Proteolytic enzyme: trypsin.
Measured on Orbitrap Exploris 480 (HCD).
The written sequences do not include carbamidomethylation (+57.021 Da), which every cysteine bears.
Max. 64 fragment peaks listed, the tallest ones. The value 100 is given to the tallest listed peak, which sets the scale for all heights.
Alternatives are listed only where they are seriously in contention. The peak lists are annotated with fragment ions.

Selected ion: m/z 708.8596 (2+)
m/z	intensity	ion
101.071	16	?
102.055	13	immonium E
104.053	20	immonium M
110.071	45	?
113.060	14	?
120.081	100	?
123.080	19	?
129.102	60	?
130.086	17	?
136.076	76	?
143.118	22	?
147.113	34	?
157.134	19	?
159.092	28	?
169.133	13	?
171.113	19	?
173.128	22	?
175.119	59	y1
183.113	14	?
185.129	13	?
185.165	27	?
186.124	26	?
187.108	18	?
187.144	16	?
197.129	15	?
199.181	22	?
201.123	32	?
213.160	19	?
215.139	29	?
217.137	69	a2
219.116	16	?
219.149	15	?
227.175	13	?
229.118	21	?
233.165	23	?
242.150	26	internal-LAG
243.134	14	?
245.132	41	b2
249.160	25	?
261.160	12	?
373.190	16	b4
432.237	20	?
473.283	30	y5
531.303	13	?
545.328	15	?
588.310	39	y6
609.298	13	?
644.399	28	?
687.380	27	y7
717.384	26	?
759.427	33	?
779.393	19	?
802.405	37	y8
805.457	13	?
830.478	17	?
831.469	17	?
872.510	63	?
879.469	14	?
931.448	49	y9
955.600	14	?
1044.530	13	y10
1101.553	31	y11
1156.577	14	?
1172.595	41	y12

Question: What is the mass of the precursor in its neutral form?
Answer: The expression (m/z − 1.00728) × 2 evaluates to 1415.705 Da.

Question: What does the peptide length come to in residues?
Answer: It contains 14 residues.

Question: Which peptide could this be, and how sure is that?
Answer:
1) MLAGLEDVN[Deamidated]GGAIR - secure, 99%